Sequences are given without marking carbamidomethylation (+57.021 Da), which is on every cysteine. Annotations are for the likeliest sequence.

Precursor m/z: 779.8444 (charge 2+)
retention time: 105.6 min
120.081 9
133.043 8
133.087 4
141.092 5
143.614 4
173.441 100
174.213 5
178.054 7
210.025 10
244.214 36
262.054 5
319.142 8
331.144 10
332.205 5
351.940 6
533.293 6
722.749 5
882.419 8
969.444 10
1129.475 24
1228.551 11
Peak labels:
- 533.293: y4
- 882.419: y7 +SFD
- 969.444: y8 +S
- 1129.475: y9 +C
- 1228.551: y10 +V
- 331.144: b3 +GLC
- 120.081: imm. F
- 133.043: imm. C(cam)
Proposed sequence: GLCVCSSFDQMVR 0.90
Modified residues: only the fixed ones
Calculated monoisotopic mass: 1557.6738 Da
Bond coverage: 5 of 12
From protein: Dynein axonemal assembly factor 10 (Dnaaf10, Q8BGF3)
Organism: Mus musculus
Precursor neutral mass: 1557.674 Da
Order not shown by the fragments: G1-C3, S7-D9, Q10-R13

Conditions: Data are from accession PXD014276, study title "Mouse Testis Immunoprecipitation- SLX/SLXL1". Taxon: Mus musculus. Recorded for this sample: material: testis lysate; treatment: SLX/SLXL1 antibody immunoprecipitation. The peptides result from digestion with trypsin. Acquired with HCD fragmentation.